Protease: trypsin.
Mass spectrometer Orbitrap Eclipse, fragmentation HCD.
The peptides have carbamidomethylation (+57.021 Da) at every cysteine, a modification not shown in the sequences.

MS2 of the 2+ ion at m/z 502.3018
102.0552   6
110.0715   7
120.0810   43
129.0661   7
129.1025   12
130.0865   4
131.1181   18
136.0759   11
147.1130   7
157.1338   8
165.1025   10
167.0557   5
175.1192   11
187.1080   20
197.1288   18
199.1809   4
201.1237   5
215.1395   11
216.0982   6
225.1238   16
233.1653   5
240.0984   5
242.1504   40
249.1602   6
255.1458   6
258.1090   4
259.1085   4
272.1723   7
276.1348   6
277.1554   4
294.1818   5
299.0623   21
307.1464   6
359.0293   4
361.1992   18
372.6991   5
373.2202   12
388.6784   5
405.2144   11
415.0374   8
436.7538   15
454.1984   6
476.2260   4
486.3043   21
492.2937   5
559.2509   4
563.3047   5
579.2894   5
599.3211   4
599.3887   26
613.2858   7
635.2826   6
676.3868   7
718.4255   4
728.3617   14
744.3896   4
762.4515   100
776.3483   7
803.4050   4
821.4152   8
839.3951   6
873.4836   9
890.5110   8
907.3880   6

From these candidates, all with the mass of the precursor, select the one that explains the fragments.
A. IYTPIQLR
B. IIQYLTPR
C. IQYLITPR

IQYLITPR (C). A count of matched b and y ions gives 3 for A, 5 for B and 9 for C.

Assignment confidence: near certain
Matched peaks: 175.12 -> y1, 272.17 -> y2, 373.22 -> y3, 486.30 -> y4, 599.39 -> y5, 762.45 -> y6, 890.51 -> y7, 242.15 -> b2, 405.21 -> b3, 255.15 -> y2-NH3, 873.48 -> y7-NH3, 436.75 -> y7-H2O²⁺, 225.12 -> b2-NH3, 197.13 -> int IT-H2O, 215.14 -> int IT, 249.16 -> int YL-CO, 277.16 -> int YL, 136.08 -> immonium Y
Looks chimeric with: EIEQVMYHDWR, 3+, precursor 502.57. Ions: 361.20 -> y2, 476.23 -> y3, 613.29 -> y4, 776.35 -> y5, 907.39 -> y6